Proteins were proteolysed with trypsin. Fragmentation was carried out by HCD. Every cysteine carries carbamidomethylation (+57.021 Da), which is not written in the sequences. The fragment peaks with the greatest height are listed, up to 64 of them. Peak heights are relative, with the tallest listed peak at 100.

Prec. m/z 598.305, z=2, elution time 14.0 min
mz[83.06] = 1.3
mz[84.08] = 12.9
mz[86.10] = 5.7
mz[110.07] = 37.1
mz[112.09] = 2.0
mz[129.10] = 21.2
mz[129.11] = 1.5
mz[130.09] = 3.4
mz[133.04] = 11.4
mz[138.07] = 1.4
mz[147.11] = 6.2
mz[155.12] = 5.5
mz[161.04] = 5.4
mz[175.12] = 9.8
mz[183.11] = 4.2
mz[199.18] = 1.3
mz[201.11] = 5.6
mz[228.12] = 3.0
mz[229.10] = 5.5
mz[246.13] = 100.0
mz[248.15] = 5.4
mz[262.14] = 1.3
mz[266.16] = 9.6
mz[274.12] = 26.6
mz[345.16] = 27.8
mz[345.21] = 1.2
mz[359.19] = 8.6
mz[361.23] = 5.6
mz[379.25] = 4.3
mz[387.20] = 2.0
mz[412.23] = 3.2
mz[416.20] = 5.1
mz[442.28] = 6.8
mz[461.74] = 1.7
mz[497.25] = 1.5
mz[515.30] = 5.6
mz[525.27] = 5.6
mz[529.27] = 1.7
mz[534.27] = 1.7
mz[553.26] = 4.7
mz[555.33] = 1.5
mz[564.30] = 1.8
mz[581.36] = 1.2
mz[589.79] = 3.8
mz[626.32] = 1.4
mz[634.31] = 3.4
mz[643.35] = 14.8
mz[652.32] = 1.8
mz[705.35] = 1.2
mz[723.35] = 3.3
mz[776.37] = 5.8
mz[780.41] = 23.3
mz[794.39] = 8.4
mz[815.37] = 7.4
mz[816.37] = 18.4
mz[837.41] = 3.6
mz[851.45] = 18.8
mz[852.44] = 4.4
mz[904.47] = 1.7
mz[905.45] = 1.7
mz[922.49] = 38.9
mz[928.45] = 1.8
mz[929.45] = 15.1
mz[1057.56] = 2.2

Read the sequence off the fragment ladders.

Precursor record: m/z 598.305 | charge 2+ | neutral mass 1194.595 Da.

The y-ion series, read from the C-terminus, with a start of 19.018 (water plus a proton):
y1 147.11: +128.09 = K
y2 262.14: +115.03 = D
y3 359.19: +97.05 = P
y5 643.35: +284.16 = possibly Q + R (order not shown)
y6 780.41: +137.06 = H
y7 851.45: +71.04 = A
y8 922.49: +71.04 = A
The gap from the last y ion to the whole peptide (MH+) is 273.11, which corresponds to possibly C(+57.02) + L/I, or S + W (order not shown)

b series (read from the N-terminus; start 1.007, a proton):
b2 274.12: +273.11 = possibly C(+57.02) + L/I, or S + W (order not shown)
b3 345.16: +71.04 = A
b4 416.20: +71.04 = A
b5 553.26: +137.06 = H
b7 837.41: +284.15 = possibly Q + R (order not shown)
Interval from the last b ion to the full peptide (MH+ less H2O): 340.18 = an unresolved gap

These steps get as far as <273.11>AAH<284.15>PDK, leaving the gaps open.

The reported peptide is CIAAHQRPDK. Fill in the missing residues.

Gap 273.11 -> C(cam)I (273.115)
Gap 284.15 -> QR (284.160)
Its calculated mass is 1194.593 Da, and the precursor gives 1194.595.

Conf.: 0.99
Marked peaks:
m/z 246.13: a2
m/z 922.49: y8
m/z 110.07: Imm-H
m/z 345.16: b3
m/z 274.12: b2
m/z 780.41: y6
m/z 129.10: y1-18
m/z 851.45: y7
m/z 643.35: y5
m/z 84.08: Imm-K-17
m/z 133.04: a1
m/z 359.19: y3
m/z 147.11: y1
m/z 86.10: Imm-L/I
m/z 416.20: b4
m/z 553.26: b5
m/z 589.79: parent-17^2+
m/z 837.41: b7
m/z 130.09: y1-17
m/z 112.09: Imm-R-17
m/z 905.45: y8-17
m/z 904.47: y8-18
m/z 461.74: y8^2+
m/z 497.25: QRPD internal
m/z 129.11: Imm-R
m/z 626.32: y5-17
m/z 262.14: y2